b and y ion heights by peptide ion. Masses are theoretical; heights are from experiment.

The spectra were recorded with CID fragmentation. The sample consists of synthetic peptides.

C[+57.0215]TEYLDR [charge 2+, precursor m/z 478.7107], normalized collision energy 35
175.119 ... 12 "y1", 262.086 ... 29 "b2", 290.146 ... 25 "y2",
391.128 ... 18 "b3", 398.695 ... 1 "y6 2+", 403.230 ... 39 "y3",
554.192 ... 8 "b4", 566.293 ... 73 "y4", 667.276 ... 3 "b5",
695.336 ... 100 "y5", 782.303 ... 5 "b6", 796.384 ... 9 "y6"

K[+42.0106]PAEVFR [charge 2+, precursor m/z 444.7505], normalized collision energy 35
175.119 ... 5 "y1", 268.166 ... 22 "b2", 322.187 ... 12 "y2",
339.203 ... 16 "b3", 357.695 ... 1 "b6 2+", 359.698 ... 25 "y6 2+",
421.256 ... 23 "y3", 468.245 ... 11 "b4", 550.298 ... 22 "y4",
567.314 ... 8 "b5", 621.336 ... 79 "y5", 714.382 ... 5 "b6",
718.388 ... 100 "y6"

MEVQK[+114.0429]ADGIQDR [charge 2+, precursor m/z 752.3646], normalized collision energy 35
261.090 ... 16 "b2", 290.146 ... 8 "y2", 360.159 ... 11 "b3",
401.200 ... 4 "b6 2+", 418.204 ... 33 "y3", 487.224 ... 1 "b8 2+",
488.217 ... 9 "b4", 508.760 ... 8 "y8 2+", 531.289 ... 10 "y4",
543.766 ... 2 "b9 2+", 572.789 ... 12 "y9 2+", 588.310 ... 100 "y5",
607.795 ... 2 "b10 2+", 622.323 ... 92 "y10 2+", 665.309 ... 3 "b11 2+",
686.844 ... 15 "y11 2+", 703.337 ... 69 "y6", 730.355 ... 53 "b5",
774.374 ... 78 "y7", 801.392 ... 22 "b6", 916.419 ... 50 "b7",
973.441 ... 4 "b8", 1016.512 ... 48 "y8", 1086.525 ... 28 "b9",
1144.571 ... 14 "y9", 1214.583 ... 7 "b10", 1243.639 ... 7 "y10",
1329.610 ... 8 "b11"

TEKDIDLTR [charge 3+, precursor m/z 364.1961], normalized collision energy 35
175.119 ... 21 "y1", 195.129 ... 7 "y3 2+", 231.098 ... 11 "b2",
237.613 ... 2 "b4 2+", 252.642 ... 4 "y4 2+", 276.167 ... 34 "y2",
294.155 ... 6 "b5 2+", 309.184 ... 21 "y5 2+", 351.669 ... 100 "b6 2+",
389.251 ... 35 "y3", 408.211 ... 6 "b7 2+", 430.745 ... 39 "y7 2+",
458.735 ... 7 "b8 2+", 474.219 ... 13 "b4", 495.267 ... 19 "y8 2+",
504.278 ... 18 "y4", 587.304 ... 5 "b5", 617.362 ... 1 "y5",
702.330 ... 8 "b6"

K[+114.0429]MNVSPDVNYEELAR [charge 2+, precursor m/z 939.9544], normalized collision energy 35
359.240 ... 2 "y3", 374.186 ... 7 "b2", 488.283 ... 9 "y4",
587.297 ... 22 "b4", 617.325 ... 6 "y5", 646.810 ... 2 "y11 2+",
674.329 ... 28 "b5", 780.389 ... 6 "y6", 886.409 ... 5 "b7",
894.432 ... 18 "y7", 985.477 ... 7 "b8", 993.500 ... 14 "y8",
1099.520 ... 3 "b9", 1108.527 ... 4 "y9", 1205.580 ... 100 "y10",
1262.583 ... 3 "b10", 1292.612 ... 85 "y11", 1391.680 ... 18 "y12",
1505.723 ... 25 "y13", 1520.669 ... 2 "b12", 1633.753 ... 2 "b13",
1636.764 ... 2 "y14", 1704.790 ... 2 "b14"

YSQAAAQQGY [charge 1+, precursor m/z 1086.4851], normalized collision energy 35
367.161 ... 7 "y3", 379.161 ... 3 "b3", 450.198 ... 5 "b4",
495.220 ... 19 "y4", 521.235 ... 15 "b5", 566.257 ... 25 "y5",
592.273 ... 26 "b6", 637.294 ... 17 "y6", 708.331 ... 16 "y7",
720.331 ... 58 "b7", 836.390 ... 18 "y8", 848.390 ... 100 "b8",
905.411 ... 46 "b9", 923.422 ... 3 "y9"

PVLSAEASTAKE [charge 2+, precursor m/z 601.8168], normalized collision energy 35
197.128 ... 18 "b2", 276.155 ... 61 "y2", 310.213 ... 14 "b3",
347.193 ... 2 "y3", 397.245 ... 7 "b4", 448.240 ... 7 "y4",
468.282 ... 5 "b5", 503.756 ... 2 "y10 2+", 528.290 ... 14 "b11 2+",
535.272 ... 16 "y5", 553.290 ... 7 "y11 2+", 606.309 ... 7 "y6",
668.361 ... 9 "b7", 735.352 ... 34 "y7", 755.393 ... 14 "b8",
806.389 ... 23 "y8", 893.421 ... 61 "y9", 927.478 ... 16 "b10",
1006.505 ... 100 "y10", 1055.573 ... 7 "b11", 1105.573 ... 7 "y11"

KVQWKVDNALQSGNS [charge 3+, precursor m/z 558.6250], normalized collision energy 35
220.093 ... 2 "y2", 228.171 ... 1 "b2", 356.229 ... 3 "b3",
364.146 ... 8 "y4", 385.240 ... 2 "b6 2+", 442.753 ... 7 "b7 2+",
492.205 ... 6 "y5", 499.775 ... 2 "b8 2+", 535.293 ... 5 "b9 2+",
542.309 ... 5 "b4", 591.835 ... 21 "b10 2+", 605.289 ... 1 "y6",
655.864 ... 39 "b11 2+", 670.404 ... 2 "b5", 699.380 ... 24 "b12 2+",
727.891 ... 43 "b13 2+", 769.472 ... 2 "b6", 773.386 ... 3 "y14 2+",
784.913 ... 100 "b14 2+"

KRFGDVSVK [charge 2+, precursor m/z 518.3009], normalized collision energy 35
147.113 ... 2 "y1", 246.181 ... 8 "y2", 285.203 ... 4 "b2",
302.669 ... 2 "y6 2+", 333.213 ... 6 "y3", 352.198 ... 4 "b6 2+",
395.714 ... 7 "b7 2+", 432.282 ... 99 "y4", 445.248 ... 17 "b8 2+",
454.253 ... 26 "y8 2+", 489.293 ... 4 "b4", 604.320 ... 100 "b5",
703.389 ... 13 "b6", 751.398 ... 7 "y7", 790.421 ... 8 "b7",
889.489 ... 38 "b8", 907.500 ... 8 "y8"